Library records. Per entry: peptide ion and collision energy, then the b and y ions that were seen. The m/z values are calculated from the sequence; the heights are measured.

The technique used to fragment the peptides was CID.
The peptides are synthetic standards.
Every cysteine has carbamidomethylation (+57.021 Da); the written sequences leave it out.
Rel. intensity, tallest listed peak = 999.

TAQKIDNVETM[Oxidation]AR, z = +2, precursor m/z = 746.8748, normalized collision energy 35
246.156 10 y2+
301.151 60 b3+
329.182 30 b6++
393.191 40 y3+
429.246 120 b4+
494.239 190 y4+
542.330 330 b5+
596.803 430 y10++
623.282 380 y5+
624.300 130 b11++
657.357 290 b6+
659.819 50 b12++
660.832 380 y11++
696.351 110 y12++
722.350 130 y6+
771.400 50 b7+
836.393 400 y7+
870.468 100 b8+
951.420 999 y8+
999.511 80 b9+
1064.504 649 y9+
1192.599 180 y10+
1247.594 30 b11+
1318.631 30 b12+
1320.658 30 y11+

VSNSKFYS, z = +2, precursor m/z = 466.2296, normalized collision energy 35
187.108 280 b2+
269.113 120 y2+
272.642 20 y4++
301.151 20 b3+
332.177 30 b6++
373.179 120 y6++
388.183 160 b4+
413.708 430 b7++
416.182 70 y3+
416.695 130 y7++
516.278 80 b5+
544.277 100 y4+
631.309 220 y5+
663.346 210 b6+
745.352 999 y6+
826.409 749 b7+
832.384 310 y7+

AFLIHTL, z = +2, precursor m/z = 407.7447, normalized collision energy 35
132.102 20 y1+
219.113 440 b2+
233.150 20 y2+
298.692 40 y5++
332.197 170 b3+
342.197 20 b6++
370.208 70 y3+
372.226 40 y6++
445.281 30 b4+
483.293 310 y4+
582.340 10 b5+
596.377 999 y5+
683.388 30 b6+
743.445 20 y6+

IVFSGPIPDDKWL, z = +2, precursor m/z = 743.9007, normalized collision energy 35
213.160 10 b2+
318.181 60 y2+
360.228 20 b3+
387.195 20 y6++
446.276 30 y3+
447.260 30 b4+
504.282 40 b5+
561.303 50 y4+
601.334 50 b6+
637.824 320 y11++
678.353 470 b12++
687.359 100 y12++
714.419 639 b7+
773.383 999 y6+
926.498 40 b9+
983.520 170 y8+
1040.541 110 y9+
1041.525 80 b10+
1127.573 110 y10+
1169.620 190 b11+
1274.642 150 y11+
1355.699 30 b12+

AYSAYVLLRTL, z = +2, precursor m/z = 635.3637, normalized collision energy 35
233.150 310 y2+
235.108 20 b2+
322.140 20 b3+
357.747 10 y6++
389.251 470 y3+
393.177 30 b4+
502.335 260 y4+
518.313 50 y9++
519.293 559 b9++
556.240 140 b5+
569.816 420 b10++
599.845 240 y10++
615.419 270 y5+
655.309 110 b6+
714.487 160 y6+
768.393 220 b7+
877.551 120 y7+
881.477 330 b8+
948.588 30 y8+
1035.620 60 y9+
1037.578 999 b9+
1138.625 100 b10+

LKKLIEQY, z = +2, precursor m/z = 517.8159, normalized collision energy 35
182.081 240 y1+
242.186 250 b2+
310.140 190 y2+
363.250 20 b6++
370.281 120 b3+
397.226 20 y6++
427.279 689 b7++
439.182 140 y3+
461.274 350 y7++
483.365 280 b4+
552.266 70 y4+
596.449 639 b5+
665.350 110 y5+
725.492 400 b6+
793.445 999 y6+
853.551 240 b7+
921.540 60 y7+

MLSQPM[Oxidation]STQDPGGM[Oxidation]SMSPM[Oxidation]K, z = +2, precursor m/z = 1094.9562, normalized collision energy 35
391.201 20 y3+
460.222 30 b4+
478.233 40 y4+
696.305 40 y6+
704.311 30 b6+
743.305 10 y14++
791.343 20 b7+
843.341 20 y7+
865.349 689 y16++
892.390 70 b8+
900.362 20 y8+
929.378 80 y17++
957.384 20 y9+
972.894 200 y18++
1020.449 70 b9+
1029.436 20 y19++
1054.437 999 y10+
1135.476 460 b10+
1169.464 140 y11+
1297.522 60 y12+
1398.570 50 y13+
1485.602 60 y14+
1493.607 20 b14+
1711.679 30 b16+
1729.690 130 y16+
1798.711 30 b17+